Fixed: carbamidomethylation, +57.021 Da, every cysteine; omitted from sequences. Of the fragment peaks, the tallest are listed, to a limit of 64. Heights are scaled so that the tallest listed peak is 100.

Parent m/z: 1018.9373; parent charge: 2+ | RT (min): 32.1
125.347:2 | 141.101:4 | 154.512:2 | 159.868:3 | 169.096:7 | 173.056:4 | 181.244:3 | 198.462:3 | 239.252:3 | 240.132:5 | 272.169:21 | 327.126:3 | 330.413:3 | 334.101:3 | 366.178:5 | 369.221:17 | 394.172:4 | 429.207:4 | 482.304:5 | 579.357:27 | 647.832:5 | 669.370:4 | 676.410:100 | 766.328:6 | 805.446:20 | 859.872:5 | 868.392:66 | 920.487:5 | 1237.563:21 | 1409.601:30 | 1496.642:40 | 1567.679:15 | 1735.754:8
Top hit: GDQ(deam)PAASGDSDDDEPPPLPR (0.80); else GDQPAASGDSDDDEPPPLPR picked at isotope +1 (0.15)
Either deamidation, or the instrument picked a heavier isotope.
Protein: Membrane-associated progesterone receptor component 1 (PGRMC1, O00264)
Organism: Homo sapiens
Identified fragments under the best match: int(PA-CO) (141.101) | int(PA) (169.096) | b2 (173.056) | int(PAA) (240.132) | y2 (272.169) | y4 (482.304) | y5 (579.357) | y6 (676.410) | y7 (805.446) | y17-NH3++ (859.872) | y17++ (868.392) | y8 (920.487) | y11 (1237.563) | y13 (1409.601) | y14 (1496.642) | y15 (1567.679) | y17 (1735.754)

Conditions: Taxonomy: Homo sapiens. The proteins had been digested by trypsin. Ions fragmented via HCD.